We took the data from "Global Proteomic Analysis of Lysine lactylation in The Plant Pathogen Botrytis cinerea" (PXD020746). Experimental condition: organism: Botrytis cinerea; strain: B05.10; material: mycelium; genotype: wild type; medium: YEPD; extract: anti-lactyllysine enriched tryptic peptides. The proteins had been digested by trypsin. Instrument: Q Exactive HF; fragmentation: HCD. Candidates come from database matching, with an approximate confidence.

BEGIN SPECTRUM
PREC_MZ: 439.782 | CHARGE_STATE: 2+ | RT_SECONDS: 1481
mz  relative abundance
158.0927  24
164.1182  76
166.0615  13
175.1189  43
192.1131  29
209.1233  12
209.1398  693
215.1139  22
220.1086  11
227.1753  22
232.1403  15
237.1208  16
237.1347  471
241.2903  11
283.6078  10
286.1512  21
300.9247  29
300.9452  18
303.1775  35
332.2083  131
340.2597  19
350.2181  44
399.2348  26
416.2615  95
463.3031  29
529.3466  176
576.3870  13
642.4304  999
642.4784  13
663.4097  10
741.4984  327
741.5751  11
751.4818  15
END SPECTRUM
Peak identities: y1 = 175.12, y2 = 232.14, y3 = 303.18, y4 = 416.26, y5 = 529.35, y6 = 642.43, y7 = 741.50, b2 = 237.13, b3 = 350.22, b4 = 463.30, b5 = 576.39, y1-NH3 = 158.09, y2-NH3 = 215.11, y3-NH3 = 286.15, y4-NH3 = 399.23, b3-H2O = 332.21, a2 = 209.14, internal-LI = 227.18, internal-LIL = 340.26
Proposed peptide: HVLILAGR
Match confidence: near certain, 99%
Could also be: none close
Mods: none
Elemental formula: C40H71N13O9
Calculated monoisotopic mass: 877.5498 Da
Matched intensity: 92%
Cleavages seen: 7 of 7
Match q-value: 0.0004
Precursor neutral mass: 877.549 Da
Residues the ladder does not order: none